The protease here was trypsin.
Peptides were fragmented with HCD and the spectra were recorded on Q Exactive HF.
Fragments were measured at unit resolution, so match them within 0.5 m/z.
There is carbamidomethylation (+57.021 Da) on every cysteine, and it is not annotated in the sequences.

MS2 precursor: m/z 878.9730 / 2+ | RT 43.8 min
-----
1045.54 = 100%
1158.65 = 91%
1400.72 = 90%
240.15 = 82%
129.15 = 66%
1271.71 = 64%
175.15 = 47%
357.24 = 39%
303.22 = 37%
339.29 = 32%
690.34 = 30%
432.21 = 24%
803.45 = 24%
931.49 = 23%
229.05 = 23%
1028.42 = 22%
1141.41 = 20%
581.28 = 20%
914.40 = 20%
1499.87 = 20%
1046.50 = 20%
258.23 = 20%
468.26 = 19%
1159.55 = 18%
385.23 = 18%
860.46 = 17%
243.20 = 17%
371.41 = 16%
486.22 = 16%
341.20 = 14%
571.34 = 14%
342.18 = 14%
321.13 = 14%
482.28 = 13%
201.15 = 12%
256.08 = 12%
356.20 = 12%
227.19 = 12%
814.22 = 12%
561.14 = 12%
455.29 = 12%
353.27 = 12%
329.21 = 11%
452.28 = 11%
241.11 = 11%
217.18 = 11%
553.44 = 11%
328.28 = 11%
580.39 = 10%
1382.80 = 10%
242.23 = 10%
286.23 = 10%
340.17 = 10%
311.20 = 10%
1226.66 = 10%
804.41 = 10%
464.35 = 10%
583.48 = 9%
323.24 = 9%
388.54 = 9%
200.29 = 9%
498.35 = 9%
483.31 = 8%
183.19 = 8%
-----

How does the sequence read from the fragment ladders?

The uncharged mass of the precursor at m/z 878.9730 (2+) is 1755.931 Da.

y ions, from the C-terminus, starting at water plus a proton (19.018):
y1 175.15: +156.13 = R
y2 303.22: +128.07 = K/Q
y3 432.21: +128.99 = E
y5 690.34: +258.13 = a mass that would fit E + E
y6 803.45: +113.11 = L/I
y7 931.49: +128.04 = K/Q
y8 1045.54: +114.05 = N
y9 1158.65: +113.11 = L/I
y10 1271.71: +113.06 = L/I
y11 1400.72: +129.01 = E
y12 1499.87: +99.15 = V
From: last y ion; to: whole peptide (MH+); difference: 257.07 = possibly A + W, or C(+57.02) + P, or E + K/Q, or R + T

The b series is read from the N-terminus and starts from a proton (1.007):
b2 258.23: +257.22 = possibly A + W, or C(+57.02) + P, or E + K/Q, or R + T
b3 357.24: +99.01 = V
b4 486.22: +128.98 = E

From these steps alone: {257.22}VELLN(K/Q)L{258.13}E(K/Q)R. I and L are not distinguished.

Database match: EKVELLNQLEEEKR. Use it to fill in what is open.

The gap of 257.22 is EK, calculated 257.138.
The gap of 258.13 is EE, calculated 258.085.
The peptide's calculated mass is 1755.937 Da.

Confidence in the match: 0.99
Identified fragments: {"1045.54": "y8", "1158.65": "y9", "1400.72": "y11", "240.15": "b2-H2O", "1271.71": "y10", "175.15": "y1", "357.24": "b3", "303.22": "y2", "339.29": "b3-H2O", "690.34": "y5", "432.21": "y3", "803.45": "y6", "931.49": "y7", "581.28": "b5-H2O", "1499.87": "y12", "1046.50": "y8 M+1", "258.23": "b2", "468.26": "b4-H2O", "1159.55": "y9 M+1", "486.22": "b4", "571.34": "a5", "329.21": "a3", "286.23": "y2-NH3", "804.41": "y6 M+1"}